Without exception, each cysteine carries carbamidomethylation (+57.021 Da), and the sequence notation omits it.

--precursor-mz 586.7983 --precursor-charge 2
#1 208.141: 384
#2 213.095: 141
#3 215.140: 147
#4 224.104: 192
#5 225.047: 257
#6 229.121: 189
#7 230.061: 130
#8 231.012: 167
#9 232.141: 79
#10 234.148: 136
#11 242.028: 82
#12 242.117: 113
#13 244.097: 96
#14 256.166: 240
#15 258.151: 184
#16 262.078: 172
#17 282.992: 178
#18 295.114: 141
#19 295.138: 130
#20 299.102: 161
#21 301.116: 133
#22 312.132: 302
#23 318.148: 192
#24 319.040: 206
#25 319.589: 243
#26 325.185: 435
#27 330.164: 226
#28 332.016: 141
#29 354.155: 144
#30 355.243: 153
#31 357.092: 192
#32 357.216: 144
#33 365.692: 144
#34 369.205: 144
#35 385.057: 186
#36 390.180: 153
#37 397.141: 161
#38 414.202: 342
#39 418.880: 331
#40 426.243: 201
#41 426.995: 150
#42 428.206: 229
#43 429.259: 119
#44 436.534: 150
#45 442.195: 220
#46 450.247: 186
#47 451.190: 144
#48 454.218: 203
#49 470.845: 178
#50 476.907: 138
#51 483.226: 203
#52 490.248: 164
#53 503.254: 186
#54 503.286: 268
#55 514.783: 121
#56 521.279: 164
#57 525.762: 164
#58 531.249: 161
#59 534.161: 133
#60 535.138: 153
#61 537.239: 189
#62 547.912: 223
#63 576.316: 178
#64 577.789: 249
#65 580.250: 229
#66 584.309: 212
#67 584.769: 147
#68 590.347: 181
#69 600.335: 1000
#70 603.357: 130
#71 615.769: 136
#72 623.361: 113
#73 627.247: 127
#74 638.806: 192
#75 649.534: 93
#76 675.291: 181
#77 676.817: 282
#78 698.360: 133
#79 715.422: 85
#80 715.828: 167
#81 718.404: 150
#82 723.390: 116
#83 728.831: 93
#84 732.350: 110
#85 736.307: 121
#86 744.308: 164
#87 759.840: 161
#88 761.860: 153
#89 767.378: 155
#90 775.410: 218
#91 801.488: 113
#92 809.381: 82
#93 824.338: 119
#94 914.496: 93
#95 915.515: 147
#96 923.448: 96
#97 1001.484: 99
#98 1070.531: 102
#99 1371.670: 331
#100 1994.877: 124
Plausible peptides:
1. NGSNSLPLNEK: good
Modifications: none
Formula: C48H81N15O19
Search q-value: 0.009
Protein match: Phospholipase D1 (SPO14, P36126)
Protein positions: 1445-1455
Residues the ladder does not order: N1-S3, N4-S5, L8-K11
Assigned peaks:
mz,ion
503.286,y4
600.335,y5
357.216,y6(2+)
914.496,y8
577.789,precursor-H2O(2+)

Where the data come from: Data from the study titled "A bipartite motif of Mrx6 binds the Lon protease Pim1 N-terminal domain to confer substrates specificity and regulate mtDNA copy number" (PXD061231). Derived from Saccharomyces cerevisiae. Sample details: material: mitochondria. Peptides were produced with trypsin as the protease. Tandem mass spectra were obtained on impact II. Multiply charged fragments may be listed at their singly charged m/z, since the data were charge-deconvoluted.